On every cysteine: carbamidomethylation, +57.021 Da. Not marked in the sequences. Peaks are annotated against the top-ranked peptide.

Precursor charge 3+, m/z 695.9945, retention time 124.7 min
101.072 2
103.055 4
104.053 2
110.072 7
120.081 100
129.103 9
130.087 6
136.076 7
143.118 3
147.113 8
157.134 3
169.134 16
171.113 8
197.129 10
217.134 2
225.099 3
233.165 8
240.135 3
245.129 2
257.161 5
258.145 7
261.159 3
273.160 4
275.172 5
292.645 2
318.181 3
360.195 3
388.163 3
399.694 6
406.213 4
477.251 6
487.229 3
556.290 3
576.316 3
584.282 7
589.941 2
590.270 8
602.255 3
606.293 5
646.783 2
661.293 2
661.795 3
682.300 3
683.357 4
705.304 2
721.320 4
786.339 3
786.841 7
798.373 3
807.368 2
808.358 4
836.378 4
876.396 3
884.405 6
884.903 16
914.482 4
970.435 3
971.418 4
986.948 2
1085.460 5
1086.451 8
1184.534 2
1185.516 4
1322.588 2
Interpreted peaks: y(1) +K = 147.11, y(2) +Q = 275.17, y(3) +M = 406.21, y(4) +A = 477.25, y(5) +E = 606.29, y(6) +N[Deamidated] = 721.32, y(7) +S = 808.36, y(8) +Y = 971.42, y(9) +D = 1086.45, y(10) +V = 1185.52, y(11) +H = 1322.59, y(11)^2 = 661.80, y(12)^2 +S = 705.30, y(13)^2 +Y = 786.84, y(14)^2 +V = 836.38, y(15)^2 +P = 884.90, y(15)^3 = 590.27, y(17)^2 +GF = 986.95, b(2) +LG = 171.11, b(3) +F = 318.18, b(17)^2 = 970.44, y(1)-18 = 129.10, y(1)-17 = 130.09, y(2)-18 = 257.16, y(2)-17 = 258.15, y(15)-17^2 = 876.40, a(2) = 143.12, int(PV-28) = 169.13, int(PV) = 197.13, int(FP-28) = 217.13, int(SH) = 225.10, int(FP) = 245.13, int(PVY) = 360.20, int(YSH) = 388.16, int(VYSH) = 487.23, int(PVYSH) = 584.28, int(PVYSHV) = 683.36, imm(Q) = 101.07, imm(M) = 104.05, imm(H) = 110.07, imm(F) = 120.08, imm(Y) = 136.08
First choice: LGFPVYSHVDYSN[Deamidated]EAMQK
ID confidence: 0.99
Theoretical neutral mass: 2084.9513 Da
Precursor mass error: +4.9 ppm
Intensity explained: 81%
Backbone bonds with an ion: 17 of 17
From protein: Glycine N-acyltransferase (GLYAT, Q6IB77)
Protein positions: 257-274
Species: Homo sapiens
Precursor neutral mass: 2084.962 Da
Stretches of unproven order: none

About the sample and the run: Taxonomy: Homo sapiens. Conditions of this sample: method: Q Exactive, LC-MS/MS. enzyme=trypsin. Fragmentation: HCD.